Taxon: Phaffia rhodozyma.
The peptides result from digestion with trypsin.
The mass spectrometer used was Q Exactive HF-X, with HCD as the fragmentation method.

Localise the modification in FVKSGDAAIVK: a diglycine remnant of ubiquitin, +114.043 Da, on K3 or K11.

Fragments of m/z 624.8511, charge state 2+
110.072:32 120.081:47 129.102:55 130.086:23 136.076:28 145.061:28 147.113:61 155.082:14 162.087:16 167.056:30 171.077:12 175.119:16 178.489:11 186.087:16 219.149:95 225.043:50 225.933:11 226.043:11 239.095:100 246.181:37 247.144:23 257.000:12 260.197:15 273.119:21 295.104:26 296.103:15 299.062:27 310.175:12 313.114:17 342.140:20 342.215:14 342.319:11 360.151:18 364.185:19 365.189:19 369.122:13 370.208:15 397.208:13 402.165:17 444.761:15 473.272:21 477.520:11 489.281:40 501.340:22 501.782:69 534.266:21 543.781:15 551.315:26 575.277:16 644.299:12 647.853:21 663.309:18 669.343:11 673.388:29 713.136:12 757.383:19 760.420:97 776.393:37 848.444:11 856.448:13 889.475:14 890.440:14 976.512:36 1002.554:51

When tested against y1 at 147.113, b3 at 489.281 and y8 at 760.420, the placement at K3 holds and the placement at K11 does not. The modification is placed on K3, which gives FVK(+114.04)SGDAAIVK.

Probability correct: 99%
Peak assignments: y1 at 147.113; y2 at 246.181; y5 at 501.340; y7 at 673.388; y8 at 760.420; y9 at 1002.554; y9^2 at 501.782; y10^2 at 551.315; b2 at 247.144; b3 at 489.281; b8 at 890.440; y1-H2O at 129.102; y1-NH3 at 130.086; a2 at 219.149; imm(F) at 120.081